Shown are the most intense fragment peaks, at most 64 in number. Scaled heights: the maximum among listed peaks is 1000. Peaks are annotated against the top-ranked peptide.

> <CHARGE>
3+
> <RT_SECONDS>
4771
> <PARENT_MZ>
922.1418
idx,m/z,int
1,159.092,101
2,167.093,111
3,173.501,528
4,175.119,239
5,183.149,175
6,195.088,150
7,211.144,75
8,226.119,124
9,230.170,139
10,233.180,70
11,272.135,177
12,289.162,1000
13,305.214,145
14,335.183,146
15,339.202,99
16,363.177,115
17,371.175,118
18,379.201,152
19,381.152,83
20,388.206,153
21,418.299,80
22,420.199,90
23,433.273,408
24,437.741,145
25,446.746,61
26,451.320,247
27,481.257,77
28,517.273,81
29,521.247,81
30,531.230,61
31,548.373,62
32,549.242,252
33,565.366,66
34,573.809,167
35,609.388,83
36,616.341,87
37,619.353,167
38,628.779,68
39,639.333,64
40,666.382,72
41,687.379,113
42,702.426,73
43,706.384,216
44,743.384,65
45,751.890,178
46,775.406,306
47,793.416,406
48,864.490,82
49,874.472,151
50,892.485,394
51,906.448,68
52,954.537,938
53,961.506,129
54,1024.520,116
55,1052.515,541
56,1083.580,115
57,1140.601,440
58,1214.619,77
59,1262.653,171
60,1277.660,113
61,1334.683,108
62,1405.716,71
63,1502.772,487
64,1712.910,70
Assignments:
- 175.119: y1 +R
- 289.162: y2 +N
- 517.273: y4 +LD
- 616.341: y5 +V
- 687.379: y6 +A
- 954.537: y9 +PGI
- 1083.580: y10 +E
- 1140.601: y11 +G
- 1277.660: y12 +H
- 639.333: y12++
- 1334.683: y13 +G
- 1405.716: y14 +A
- 1502.772: y15 +P
- 751.890: y15++
- 1712.910: y17 +PL
- 433.273: b1 +[TMTpro]-Q
- 619.353: b2 +W
- 706.384: b3 +S
- 793.416: b4 +S
- 892.485: b5 +V
- 1052.515: b6 +C[Carbamidomethyl]
- 1262.653: b8 +PL
- 272.135: y2-NH3
- 775.406: b4-H2O
- 874.472: b5-H2O
- 864.490: a5
- 1024.520: a6
- 167.093: internal GH-CO
- 183.149: internal PL-CO
- 195.088: internal GH
- 211.144: internal PL
- 226.119: internal PAG
- 339.202: internal LPAG
- 363.177: internal PAGH
- 371.175: internal C[Carbamidomethyl]PL
- 381.152: internal GHGE
- 420.199: internal PAGHG
- 549.242: internal PAGHGE
- 159.092: immonium W
- 305.214: cleaved tag
Candidate: [TMTpro]-QWSSVC[Carbamidomethyl]PLPAGHGEPGIAVLDNR (99%)
Calculated monoisotopic mass: 2763.4087 Da; Precursor mass error: -1.9 ppm; Share of listed intensity explained: 76%; Bond coverage: 18 of 22; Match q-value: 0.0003; Protein match: Kelch-like protein 22 (Klhl22, D3ZZC3); Position in protein: 523-545; Measured neutral mass: 2763.404 Da; Order not fixed by the main ion series: P7-L8, P15-I17, L20-D21

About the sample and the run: Sample: Rattus norvegicus. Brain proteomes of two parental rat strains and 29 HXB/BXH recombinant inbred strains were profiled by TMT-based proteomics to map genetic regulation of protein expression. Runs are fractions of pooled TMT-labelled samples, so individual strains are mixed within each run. Proteolytic enzyme: trypsin. Which instrument and fragmentation? Orbitrap Fusion and HCD.